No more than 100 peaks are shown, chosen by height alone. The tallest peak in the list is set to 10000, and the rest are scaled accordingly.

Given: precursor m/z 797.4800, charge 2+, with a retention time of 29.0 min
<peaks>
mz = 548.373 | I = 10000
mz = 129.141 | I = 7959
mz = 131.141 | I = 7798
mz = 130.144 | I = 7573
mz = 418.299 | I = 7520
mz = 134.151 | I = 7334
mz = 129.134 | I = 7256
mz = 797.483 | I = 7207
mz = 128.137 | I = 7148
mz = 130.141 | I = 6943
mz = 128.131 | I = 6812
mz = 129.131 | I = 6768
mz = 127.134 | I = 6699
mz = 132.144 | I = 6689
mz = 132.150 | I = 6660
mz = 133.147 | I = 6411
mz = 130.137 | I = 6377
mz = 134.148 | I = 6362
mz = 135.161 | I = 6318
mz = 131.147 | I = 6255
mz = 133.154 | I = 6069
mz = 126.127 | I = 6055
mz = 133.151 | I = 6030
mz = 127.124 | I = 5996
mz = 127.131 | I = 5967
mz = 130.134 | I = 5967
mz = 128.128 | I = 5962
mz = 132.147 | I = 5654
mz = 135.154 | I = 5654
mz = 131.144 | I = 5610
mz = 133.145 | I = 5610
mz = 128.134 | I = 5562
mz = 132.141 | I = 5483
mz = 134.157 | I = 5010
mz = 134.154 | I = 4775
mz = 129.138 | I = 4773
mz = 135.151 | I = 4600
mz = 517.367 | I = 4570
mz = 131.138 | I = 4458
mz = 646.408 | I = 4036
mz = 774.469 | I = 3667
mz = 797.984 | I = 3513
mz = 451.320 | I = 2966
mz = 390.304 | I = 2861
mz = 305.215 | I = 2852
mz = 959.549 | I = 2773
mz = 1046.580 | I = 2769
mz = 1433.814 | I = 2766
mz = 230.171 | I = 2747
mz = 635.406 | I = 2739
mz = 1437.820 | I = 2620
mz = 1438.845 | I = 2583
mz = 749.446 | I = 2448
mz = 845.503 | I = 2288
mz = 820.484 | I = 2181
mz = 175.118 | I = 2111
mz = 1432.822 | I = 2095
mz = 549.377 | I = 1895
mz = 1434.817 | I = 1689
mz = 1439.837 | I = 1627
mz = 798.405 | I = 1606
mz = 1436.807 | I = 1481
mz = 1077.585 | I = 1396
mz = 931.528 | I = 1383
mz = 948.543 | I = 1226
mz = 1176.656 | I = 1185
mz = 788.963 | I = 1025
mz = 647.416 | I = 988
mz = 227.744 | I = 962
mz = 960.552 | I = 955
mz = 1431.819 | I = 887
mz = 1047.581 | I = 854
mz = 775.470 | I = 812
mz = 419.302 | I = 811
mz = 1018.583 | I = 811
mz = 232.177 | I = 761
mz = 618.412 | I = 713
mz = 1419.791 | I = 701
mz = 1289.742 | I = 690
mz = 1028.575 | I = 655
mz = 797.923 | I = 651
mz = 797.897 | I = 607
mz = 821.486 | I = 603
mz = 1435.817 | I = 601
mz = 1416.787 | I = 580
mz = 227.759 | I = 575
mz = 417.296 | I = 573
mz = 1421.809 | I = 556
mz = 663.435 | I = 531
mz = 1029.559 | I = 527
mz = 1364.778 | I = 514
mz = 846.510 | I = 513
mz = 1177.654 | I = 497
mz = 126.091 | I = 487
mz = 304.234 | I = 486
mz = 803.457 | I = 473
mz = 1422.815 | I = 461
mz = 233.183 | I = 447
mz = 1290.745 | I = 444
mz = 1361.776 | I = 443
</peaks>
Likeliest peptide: (+304.21)-LVEQANSPK(+304.21)
Chance of being right: 0.99
Modifications: a TMTpro tag on the N-terminus and a TMTpro tag on K9; Calculated monoisotopic mass: 1592.9383 Da; Precursor mass error: +4.5 ppm; Explained intensity: 86%; Backbone bonds with an ion: 8 of 8; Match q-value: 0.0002; Protein match: Pre-mRNA-splicing factor SLU7 (SLU7, O95391); Position in protein: 209-217; Protein's organism: Homo sapiens; Residues the ladder does not order: none
Assigned peaks: 126.127 (reporter ion) | 127.124 (reporter ion) | 127.131 (reporter ion) | 127.134 (reporter ion) | 128.128 (reporter ion) | 128.131 (reporter ion) | 128.134 (reporter ion) | 128.137 (reporter ion) | 129.131 (reporter ion) | 129.134 (reporter ion) | 129.138 (reporter ion) | 129.141 (reporter ion) | 130.134 (reporter ion) | 130.137 (reporter ion) | 130.141 (reporter ion) | 130.144 (reporter ion) | 131.138 (reporter ion) | 131.141 (reporter ion) | 131.144 (reporter ion) | 131.147 (reporter ion) | 132.141 (reporter ion) | 132.144 (reporter ion) | 132.147 (reporter ion) | 132.150 (reporter ion) | 133.145 (reporter ion) | 133.147 (reporter ion) | 133.151 (reporter ion) | 133.154 (reporter ion) | 134.148 (reporter ion) | 134.151 (reporter ion) | 134.154 (reporter ion) | 134.157 (reporter ion) | 135.151 (reporter ion) | 135.154 (reporter ion) | 135.161 (reporter ion) | 305.215 (intact tag) | 390.304 (a1) | 418.299 (b1) | 419.302 (b1 iso1) | 451.320 (y1) | 517.367 (b2) | 548.373 (y2) | 549.377 (y2 iso1) | 618.412 (a3) | 635.406 (y3) | 646.408 (b3) | 647.416 (b3 iso1) | 749.446 (y4) | 774.469 (b4) | 775.470 (b4 iso1) | 788.963 (prec-NH3^2) | 803.457 (y5-NH3) | 820.484 (y5) | 821.486 (y5 iso1) | 845.503 (b5) | 846.510 (b5 iso1) | 948.543 (y6) | 959.549 (b6) | 960.552 (b6 iso1) | 1018.583 (a7) | 1028.575 (b7-H2O) | 1029.559 (b7-NH3) | 1046.580 (b7) | 1047.581 (b7 iso1) | 1077.585 (y7) | 1176.656 (y8) | 1177.654 (y8 iso1)

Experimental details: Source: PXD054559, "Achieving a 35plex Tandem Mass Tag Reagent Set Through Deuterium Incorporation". Organism(s): Homo sapiens. Conditions of this sample: material: cells. The protease here was trypsin. Fragmented using HCD.